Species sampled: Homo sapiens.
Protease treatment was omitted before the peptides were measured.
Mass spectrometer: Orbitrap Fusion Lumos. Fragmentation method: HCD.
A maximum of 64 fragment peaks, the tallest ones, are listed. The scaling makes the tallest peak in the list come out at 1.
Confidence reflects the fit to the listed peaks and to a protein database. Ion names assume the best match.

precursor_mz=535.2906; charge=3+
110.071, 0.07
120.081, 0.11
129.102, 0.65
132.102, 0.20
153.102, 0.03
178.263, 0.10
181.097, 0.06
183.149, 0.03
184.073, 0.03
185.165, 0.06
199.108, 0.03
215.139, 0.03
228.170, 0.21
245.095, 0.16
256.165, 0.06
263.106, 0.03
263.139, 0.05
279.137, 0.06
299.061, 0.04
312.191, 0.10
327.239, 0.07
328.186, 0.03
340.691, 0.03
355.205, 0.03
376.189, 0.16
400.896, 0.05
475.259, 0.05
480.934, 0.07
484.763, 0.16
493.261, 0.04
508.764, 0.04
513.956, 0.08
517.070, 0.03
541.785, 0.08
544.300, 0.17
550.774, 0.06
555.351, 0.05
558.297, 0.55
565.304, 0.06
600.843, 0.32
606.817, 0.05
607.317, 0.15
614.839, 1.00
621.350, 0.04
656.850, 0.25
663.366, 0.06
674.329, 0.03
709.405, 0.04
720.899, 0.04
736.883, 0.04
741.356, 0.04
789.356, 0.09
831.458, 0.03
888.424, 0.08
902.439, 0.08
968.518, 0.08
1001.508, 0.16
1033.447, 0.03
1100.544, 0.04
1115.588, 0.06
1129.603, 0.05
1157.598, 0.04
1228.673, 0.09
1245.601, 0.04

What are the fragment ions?
132.102 [y(1)], 279.137 [y(2)], 376.189 [y(3)], 902.439 [y(7)], 228.170 [b(2)], 327.239 [b(3)], 555.351 [b(5)], 831.458 [b(7)], 968.518 [b(8)], 484.763 [b(8)(2+)], 1115.588 [b(9)], 558.297 [b(9)(2+)], 1228.673 [b(10)], 614.839 [b(10)(2+)], 663.366 [b(11)(2+)], 736.883 [b(12)(2+)], 215.139 [y(2)-CH4SO], 312.191 [y(3)-CH4SO], 709.405 [y(6)-CH4SO], 1100.544 [y(9)-CH4SO], 513.956 [p-CH4SO(3+)], 245.095 [int. PM(+15.99)], 328.186 [int. VLD], 110.071 [imm H], 120.081 [imm F]

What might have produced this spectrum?
VKVLDFEHFLPM(+15.99)L (0.99)

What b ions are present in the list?
b2, b3, b5, b7, b8, b9, b10, b11 and b12.

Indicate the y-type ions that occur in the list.
y1, y2, y3 and y7.

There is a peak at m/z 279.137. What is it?
m/z 279.137 is due to y(2), that is, the last 2 residues (ML), charge 1+.